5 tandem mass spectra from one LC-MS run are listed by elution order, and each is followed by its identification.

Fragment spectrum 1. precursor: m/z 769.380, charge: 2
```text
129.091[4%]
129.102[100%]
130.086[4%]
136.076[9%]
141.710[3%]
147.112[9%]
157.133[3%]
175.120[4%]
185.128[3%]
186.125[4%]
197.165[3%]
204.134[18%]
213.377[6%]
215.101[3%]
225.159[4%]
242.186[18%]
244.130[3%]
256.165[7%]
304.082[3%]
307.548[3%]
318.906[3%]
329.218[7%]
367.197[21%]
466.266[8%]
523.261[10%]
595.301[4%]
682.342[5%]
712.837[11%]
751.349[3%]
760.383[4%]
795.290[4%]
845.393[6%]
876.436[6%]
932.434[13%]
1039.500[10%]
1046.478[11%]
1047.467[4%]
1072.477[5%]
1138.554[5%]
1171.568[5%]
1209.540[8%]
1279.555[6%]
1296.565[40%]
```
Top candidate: LKSYNSYSEVYGK - 0.99
Assignments:
```text
129.091[4%] unknown
129.102[100%] y_1-H2O
130.086[4%] y_1-NH3
136.076[9%] imm Y
141.710[3%] unknown
147.112[9%] y_1
157.133[3%] unknown
175.120[4%] unknown
185.128[3%] unknown
186.125[4%] y_2-H2O
197.165[3%] unknown
204.134[18%] y_2
213.377[6%] unknown
215.101[3%] unknown
225.159[4%] b_2-NH3
242.186[18%] b_2
244.130[3%] unknown
256.165[7%] unknown
304.082[3%] unknown
307.548[3%] unknown
318.906[3%] unknown
329.218[7%] b_3
367.197[21%] y_3
466.266[8%] y_4
523.261[10%] unknown
595.301[4%] y_5
682.342[5%] y_6
712.837[11%] y_12 2+
751.349[3%] unknown
760.383[4%] unknown
795.290[4%] unknown
845.393[6%] y_7
876.436[6%] unknown
932.434[13%] y_8
1039.500[10%] unknown
1046.478[11%] y_9
1047.467[4%] unknown
1072.477[5%] unknown
1138.554[5%] unknown
1171.568[5%] b_10
1209.540[8%] y_10
1279.555[6%] y_11-NH3
1296.565[40%] y_11
```

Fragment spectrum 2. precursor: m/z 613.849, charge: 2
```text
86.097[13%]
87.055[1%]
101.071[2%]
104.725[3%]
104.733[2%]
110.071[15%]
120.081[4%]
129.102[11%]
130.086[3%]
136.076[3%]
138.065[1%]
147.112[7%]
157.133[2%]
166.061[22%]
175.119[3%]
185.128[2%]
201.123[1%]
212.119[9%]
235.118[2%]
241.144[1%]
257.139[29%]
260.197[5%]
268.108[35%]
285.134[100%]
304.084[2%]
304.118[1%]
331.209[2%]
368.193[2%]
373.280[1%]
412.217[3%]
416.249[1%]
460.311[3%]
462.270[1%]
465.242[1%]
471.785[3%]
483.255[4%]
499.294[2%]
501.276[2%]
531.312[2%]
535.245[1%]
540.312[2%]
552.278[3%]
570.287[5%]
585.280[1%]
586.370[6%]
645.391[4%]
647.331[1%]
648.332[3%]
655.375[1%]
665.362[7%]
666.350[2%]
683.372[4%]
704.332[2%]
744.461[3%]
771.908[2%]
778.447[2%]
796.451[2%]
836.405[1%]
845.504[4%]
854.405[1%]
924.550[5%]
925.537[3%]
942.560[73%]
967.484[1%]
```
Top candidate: FHPTVNASILK - 0.99
Assignments:
```text
86.097[13%] imm L/I
87.055[1%] imm N
101.071[2%] unknown
104.725[3%] unknown
104.733[2%] unknown
110.071[15%] imm H
120.081[4%] imm F
129.102[11%] y_1-H2O
130.086[3%] y_1-NH3
136.076[3%] unknown
138.065[1%] unknown
147.112[7%] y_1
157.133[2%] unknown
166.061[22%] unknown
175.119[3%] unknown
185.128[2%] unknown
201.123[1%] TV internal
212.119[9%] unknown
235.118[2%] HP internal
241.144[1%] unknown
257.139[29%] a_2
260.197[5%] y_2
268.108[35%] unknown
285.134[100%] b_2
304.084[2%] unknown
304.118[1%] unknown
331.209[2%] unknown
368.193[2%] unknown
373.280[1%] y_3
412.217[3%] PTVN internal
416.249[1%] unknown
460.311[3%] y_4
462.270[1%] unknown
465.242[1%] unknown
471.785[3%] y_9 2+
483.255[4%] PTVNA internal
499.294[2%] unknown
501.276[2%] unknown
531.312[2%] y_10-H2O 2+
535.245[1%] unknown
540.312[2%] y_10 2+
552.278[3%] unknown
570.287[5%] PTVNAS internal
585.280[1%] unknown
586.370[6%] unknown
645.391[4%] y_6
647.331[1%] unknown
648.332[3%] unknown
655.375[1%] unknown
665.362[7%] unknown
666.350[2%] unknown
683.372[4%] unknown
704.332[2%] unknown
744.461[3%] y_7
771.908[2%] unknown
778.447[2%] unknown
796.451[2%] unknown
836.405[1%] b_8-H2O
845.504[4%] y_8
854.405[1%] b_8
924.550[5%] y_9-H2O
925.537[3%] y_9-NH3
942.560[73%] y_9
967.484[1%] unknown
```

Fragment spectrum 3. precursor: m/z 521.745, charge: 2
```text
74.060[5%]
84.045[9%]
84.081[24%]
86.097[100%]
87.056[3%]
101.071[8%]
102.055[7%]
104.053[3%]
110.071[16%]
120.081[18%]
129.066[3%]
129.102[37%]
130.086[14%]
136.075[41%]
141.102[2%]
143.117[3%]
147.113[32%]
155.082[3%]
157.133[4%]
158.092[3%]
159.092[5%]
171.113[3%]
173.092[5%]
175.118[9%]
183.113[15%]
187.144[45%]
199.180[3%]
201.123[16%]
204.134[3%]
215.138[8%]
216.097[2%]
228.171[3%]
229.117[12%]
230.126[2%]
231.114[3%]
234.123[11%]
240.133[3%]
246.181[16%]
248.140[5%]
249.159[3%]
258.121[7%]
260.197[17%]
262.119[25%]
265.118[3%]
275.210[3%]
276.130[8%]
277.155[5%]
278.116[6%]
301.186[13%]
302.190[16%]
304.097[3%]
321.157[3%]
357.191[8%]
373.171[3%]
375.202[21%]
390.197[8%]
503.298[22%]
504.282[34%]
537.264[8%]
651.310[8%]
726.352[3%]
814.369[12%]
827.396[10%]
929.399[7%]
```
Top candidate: LDYNFNEK - 0.99
Assignments:
```text
74.060[5%] unknown
84.045[9%] imm E-H2O
84.081[24%] imm K-NH3
86.097[100%] imm L/I
87.056[3%] imm N
101.071[8%] unknown
102.055[7%] imm E
104.053[3%] unknown
110.071[16%] unknown
120.081[18%] imm F
129.066[3%] unknown
129.102[37%] y_1-H2O
130.086[14%] y_1-NH3
136.075[41%] imm Y
141.102[2%] unknown
143.117[3%] unknown
147.113[32%] y_1
155.082[3%] unknown
157.133[4%] unknown
158.092[3%] unknown
159.092[5%] unknown
171.113[3%] unknown
173.092[5%] unknown
175.118[9%] unknown
183.113[15%] unknown
187.144[45%] unknown
199.180[3%] unknown
201.123[16%] a_2
204.134[3%] unknown
215.138[8%] unknown
216.097[2%] unknown
228.171[3%] unknown
229.117[12%] b_2
230.126[2%] unknown
231.114[3%] unknown
234.123[11%] unknown
240.133[3%] unknown
246.181[16%] unknown
248.140[5%] unknown
249.159[3%] unknown
258.121[7%] unknown
260.197[17%] unknown
262.119[25%] unknown
265.118[3%] unknown
275.210[3%] unknown
276.130[8%] unknown
277.155[5%] unknown
278.116[6%] unknown
301.186[13%] unknown
302.190[16%] unknown
304.097[3%] unknown
321.157[3%] unknown
357.191[8%] unknown
373.171[3%] y_3-NH3
375.202[21%] unknown
390.197[8%] y_3
503.298[22%] unknown
504.282[34%] unknown
537.264[8%] y_4
651.310[8%] y_5
726.352[3%] unknown
814.369[12%] y_6
827.396[10%] unknown
929.399[7%] y_7
```

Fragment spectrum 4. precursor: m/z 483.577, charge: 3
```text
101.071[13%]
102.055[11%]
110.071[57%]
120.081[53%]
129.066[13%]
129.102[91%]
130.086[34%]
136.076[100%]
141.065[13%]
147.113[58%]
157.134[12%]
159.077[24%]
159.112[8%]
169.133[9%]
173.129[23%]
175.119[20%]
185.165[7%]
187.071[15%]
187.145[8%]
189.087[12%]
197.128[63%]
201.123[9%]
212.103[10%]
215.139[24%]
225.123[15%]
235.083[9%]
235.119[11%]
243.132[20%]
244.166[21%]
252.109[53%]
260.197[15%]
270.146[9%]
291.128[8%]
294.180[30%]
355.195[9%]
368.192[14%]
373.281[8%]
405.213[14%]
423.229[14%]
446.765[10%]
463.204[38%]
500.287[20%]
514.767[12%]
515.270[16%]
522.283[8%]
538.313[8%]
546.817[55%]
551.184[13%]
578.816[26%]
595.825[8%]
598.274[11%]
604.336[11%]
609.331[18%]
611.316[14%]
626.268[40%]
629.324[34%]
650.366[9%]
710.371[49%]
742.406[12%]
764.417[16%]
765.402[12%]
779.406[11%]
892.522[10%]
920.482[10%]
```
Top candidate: HNPNYLTSVEFK - 0.99
Assignments:
```text
101.071[13%] unknown
102.055[11%] imm E
110.071[57%] imm H
120.081[53%] imm F
129.066[13%] unknown
129.102[91%] y_1-H2O
130.086[34%] y_1-NH3
136.076[100%] imm Y
141.065[13%] unknown
147.113[58%] y_1
157.134[12%] unknown
159.077[24%] unknown
159.112[8%] unknown
169.133[9%] unknown
173.129[23%] unknown
175.119[20%] unknown
185.165[7%] unknown
187.071[15%] unknown
187.145[8%] LT-CO internal
189.087[12%] TS internal
197.128[63%] LT-H2O internal
201.123[9%] unknown
212.103[10%] NP internal
215.139[24%] LT internal
225.123[15%] unknown
235.083[9%] b_2-NH3
235.119[11%] unknown
243.132[20%] unknown
244.166[21%] unknown
252.109[53%] b_2
260.197[15%] unknown
270.146[9%] unknown
291.128[8%] unknown
294.180[30%] y_2
355.195[9%] unknown
368.192[14%] unknown
373.281[8%] unknown
405.213[14%] y_3-H2O
423.229[14%] unknown
446.765[10%] unknown
463.204[38%] b_4
500.287[20%] unknown
514.767[12%] unknown
515.270[16%] unknown
522.283[8%] unknown
538.313[8%] unknown
546.817[55%] unknown
551.184[13%] unknown
578.816[26%] unknown
595.825[8%] unknown
598.274[11%] a_5
604.336[11%] unknown
609.331[18%] unknown
611.316[14%] unknown
626.268[40%] b_5
629.324[34%] unknown
650.366[9%] unknown
710.371[49%] y_6
742.406[12%] unknown
764.417[16%] unknown
765.402[12%] unknown
779.406[11%] unknown
892.522[10%] unknown
920.482[10%] unknown
```

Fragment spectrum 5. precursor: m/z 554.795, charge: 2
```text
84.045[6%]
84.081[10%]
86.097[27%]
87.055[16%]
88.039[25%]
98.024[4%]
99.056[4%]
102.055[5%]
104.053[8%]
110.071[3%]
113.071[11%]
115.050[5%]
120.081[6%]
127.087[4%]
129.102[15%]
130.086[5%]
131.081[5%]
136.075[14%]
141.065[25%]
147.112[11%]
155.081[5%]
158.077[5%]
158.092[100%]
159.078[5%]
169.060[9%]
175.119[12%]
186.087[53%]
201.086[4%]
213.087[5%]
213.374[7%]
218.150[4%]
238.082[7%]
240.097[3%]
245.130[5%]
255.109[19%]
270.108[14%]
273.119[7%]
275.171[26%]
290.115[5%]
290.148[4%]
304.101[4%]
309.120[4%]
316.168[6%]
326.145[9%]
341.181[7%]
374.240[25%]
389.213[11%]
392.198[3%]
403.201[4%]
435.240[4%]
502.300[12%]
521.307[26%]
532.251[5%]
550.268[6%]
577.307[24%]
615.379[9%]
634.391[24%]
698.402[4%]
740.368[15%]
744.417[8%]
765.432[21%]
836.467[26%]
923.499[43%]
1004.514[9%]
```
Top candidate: NASAMLFVGAK - 0.99
Assignments:
```text
84.045[6%] unknown
84.081[10%] imm K-NH3
86.097[27%] imm L/I
87.055[16%] a_1
88.039[25%] unknown
98.024[4%] unknown
99.056[4%] unknown
102.055[5%] unknown
104.053[8%] imm M
110.071[3%] unknown
113.071[11%] unknown
115.050[5%] unknown
120.081[6%] imm F
127.087[4%] unknown
129.102[15%] y_1-H2O
130.086[5%] y_1-NH3
131.081[5%] AS-CO internal
136.075[14%] unknown
141.065[25%] AS-H2O internal
147.112[11%] y_1
155.081[5%] unknown
158.077[5%] unknown
158.092[100%] a_2
159.078[5%] AS internal
169.060[9%] b_2-NH3
175.119[12%] unknown
186.087[53%] b_2
201.086[4%] unknown
213.087[5%] unknown
213.374[7%] unknown
218.150[4%] y_2
238.082[7%] unknown
240.097[3%] unknown
245.130[5%] ML internal
255.109[19%] b_3-H2O
270.108[14%] unknown
273.119[7%] b_3
275.171[26%] y_3
290.115[5%] SAM internal
290.148[4%] unknown
304.101[4%] unknown
309.120[4%] unknown
316.168[6%] AML internal
326.145[9%] b_4-H2O
341.181[7%] unknown
374.240[25%] y_4
389.213[11%] unknown
392.198[3%] MLF internal
403.201[4%] SAML internal
435.240[4%] unknown
502.300[12%] unknown
521.307[26%] y_5
532.251[5%] unknown
550.268[6%] unknown
577.307[24%] unknown
615.379[9%] unknown
634.391[24%] y_6
698.402[4%] unknown
740.368[15%] unknown
744.417[8%] unknown
765.432[21%] y_7
836.467[26%] y_8
923.499[43%] y_9
1004.514[9%] unknown
```

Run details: The biological source of the sample is Maribacter sp. MAR_2009_72. Cells pelleted, bead-beating lysis, short SDS-PAGE run, in-gel trypsin digestion, C18 desalting; EASY-nLC 1200 with self-packed C18 column, 85 min gradient, Q Exactive HF data-dependent top 15 acquisition, label-free quantification. Sample details: strain: MAR_2009_72 (DSM 29384); material: cells; medium: HaHa_100V with 0.3 g/L casamino acids; treatment: galactose; dose: 2 g/L; time: harvest at OD600 0.25. Proteins were subjected to digestion with trypsin. Instrument: Q Exactive HF (fragmentation by HCD).